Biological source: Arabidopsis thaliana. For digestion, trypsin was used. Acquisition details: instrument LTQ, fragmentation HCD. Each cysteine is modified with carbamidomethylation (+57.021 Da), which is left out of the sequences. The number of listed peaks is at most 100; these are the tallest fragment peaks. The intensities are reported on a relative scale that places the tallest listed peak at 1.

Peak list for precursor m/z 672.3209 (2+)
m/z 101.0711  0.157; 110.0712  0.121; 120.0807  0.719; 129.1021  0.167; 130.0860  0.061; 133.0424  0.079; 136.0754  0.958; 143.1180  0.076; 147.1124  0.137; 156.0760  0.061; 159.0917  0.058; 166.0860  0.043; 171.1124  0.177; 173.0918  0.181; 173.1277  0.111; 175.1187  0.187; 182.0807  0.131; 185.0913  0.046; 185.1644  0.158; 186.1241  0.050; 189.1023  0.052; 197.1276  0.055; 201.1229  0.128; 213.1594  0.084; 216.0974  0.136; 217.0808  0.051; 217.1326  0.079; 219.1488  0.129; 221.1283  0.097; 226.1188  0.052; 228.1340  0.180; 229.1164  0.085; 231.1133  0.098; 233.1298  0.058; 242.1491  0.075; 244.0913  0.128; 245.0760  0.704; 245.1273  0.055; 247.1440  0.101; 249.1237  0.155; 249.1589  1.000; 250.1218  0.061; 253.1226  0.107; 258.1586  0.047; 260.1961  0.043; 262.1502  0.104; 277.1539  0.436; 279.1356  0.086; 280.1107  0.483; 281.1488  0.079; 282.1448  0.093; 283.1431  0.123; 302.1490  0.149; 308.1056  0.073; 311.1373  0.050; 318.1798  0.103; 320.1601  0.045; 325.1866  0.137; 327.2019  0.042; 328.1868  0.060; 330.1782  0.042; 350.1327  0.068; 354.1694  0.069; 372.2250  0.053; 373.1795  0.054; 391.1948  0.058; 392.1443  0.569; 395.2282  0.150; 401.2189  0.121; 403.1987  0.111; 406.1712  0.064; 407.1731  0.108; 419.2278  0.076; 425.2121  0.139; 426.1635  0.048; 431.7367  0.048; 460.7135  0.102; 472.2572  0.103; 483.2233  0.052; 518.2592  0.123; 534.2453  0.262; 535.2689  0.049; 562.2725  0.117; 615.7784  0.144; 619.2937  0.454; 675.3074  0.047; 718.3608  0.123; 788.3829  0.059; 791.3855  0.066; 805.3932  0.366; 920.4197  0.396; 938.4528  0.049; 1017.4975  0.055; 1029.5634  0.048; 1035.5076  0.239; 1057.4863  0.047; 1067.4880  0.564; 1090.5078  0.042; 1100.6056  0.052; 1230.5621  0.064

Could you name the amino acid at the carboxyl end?
Arginine (R).

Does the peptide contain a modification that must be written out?
No.

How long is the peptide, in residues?
A total of 11 residues.

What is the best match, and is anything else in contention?
LYFDSVGHYSR (prob. 0.99)

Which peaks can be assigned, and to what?
y1 = 175.1187, y2 = 262.1502, y3 = 425.2121, y4 = 562.2725, y5 = 619.2937, y6 = 718.3608, y7 = 805.3932, y7 2+ = 403.1987, y8 = 920.4197, y8 2+ = 460.7135, y9 = 1067.4880, y9 2+ = 534.2453, y10 2+ = 615.7784, b2 = 277.1539, a2 = 249.1589, int YF-CO = 283.1431, int YF = 311.1373, int FDS = 350.1327, int YFD = 426.1635, immonium H = 110.0712, immonium F = 120.0807, immonium Y = 136.0754

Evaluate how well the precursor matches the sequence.
The m/z should be 672.3226 in theory, so the error is -2.5 ppm.

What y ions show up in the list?
y1, y2, y3, y4, y5, y6, y7, y8, y9 and y10.